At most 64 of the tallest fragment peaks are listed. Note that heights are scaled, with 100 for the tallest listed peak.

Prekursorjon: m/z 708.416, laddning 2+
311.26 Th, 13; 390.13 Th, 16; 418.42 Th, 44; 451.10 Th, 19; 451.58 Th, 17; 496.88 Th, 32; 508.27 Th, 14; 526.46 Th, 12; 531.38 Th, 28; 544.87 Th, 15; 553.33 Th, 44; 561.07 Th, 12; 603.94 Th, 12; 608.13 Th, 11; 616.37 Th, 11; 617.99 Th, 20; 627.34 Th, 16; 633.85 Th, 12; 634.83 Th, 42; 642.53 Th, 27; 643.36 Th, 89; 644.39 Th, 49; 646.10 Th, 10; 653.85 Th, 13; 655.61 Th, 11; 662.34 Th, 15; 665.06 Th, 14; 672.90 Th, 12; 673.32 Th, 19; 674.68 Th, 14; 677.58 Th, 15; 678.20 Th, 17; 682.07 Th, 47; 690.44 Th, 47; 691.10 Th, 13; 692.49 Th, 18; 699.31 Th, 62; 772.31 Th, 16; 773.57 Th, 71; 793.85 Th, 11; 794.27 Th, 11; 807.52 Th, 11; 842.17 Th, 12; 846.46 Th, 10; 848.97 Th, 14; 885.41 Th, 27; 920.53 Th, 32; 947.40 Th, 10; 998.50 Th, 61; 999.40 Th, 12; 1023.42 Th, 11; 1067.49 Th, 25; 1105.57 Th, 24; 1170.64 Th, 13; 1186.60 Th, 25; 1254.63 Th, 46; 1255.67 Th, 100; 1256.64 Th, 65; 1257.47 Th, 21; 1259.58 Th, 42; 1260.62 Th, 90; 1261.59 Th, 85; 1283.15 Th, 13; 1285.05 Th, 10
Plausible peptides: {"[TMTpro]-LILEFFSSR": 0.99}
Theoretical neutral mass: 1414.8145 Da
Matched intensity: 28%
Neutral mass: 1414.817 Da
Order taken from the database: S7-R9
Peaks accounted for:
643.36,y5
773.57,b4
699.31,prec-H2O^2+
998.50,y8
418.42,b1
920.53,b5
531.38,b2
885.41,y7
1067.49,b6
390.13,a1
772.31,y6
999.40,y8 iso1
616.37,a3

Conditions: The material is from Mus musculus. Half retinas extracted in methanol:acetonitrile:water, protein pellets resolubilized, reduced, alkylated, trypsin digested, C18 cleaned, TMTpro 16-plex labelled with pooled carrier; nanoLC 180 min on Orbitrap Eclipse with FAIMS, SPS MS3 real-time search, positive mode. Recorded for this sample: material: retina; mixed conditions: nine mouse strains at 4, 12 and 18 months, both sexes, plus pooled carrier channel. Protein digestion was performed with trypsin. How were the spectra acquired? On Orbitrap Eclipse, using CID. Fragments were measured at unit resolution, so match them within 0.5 m/z.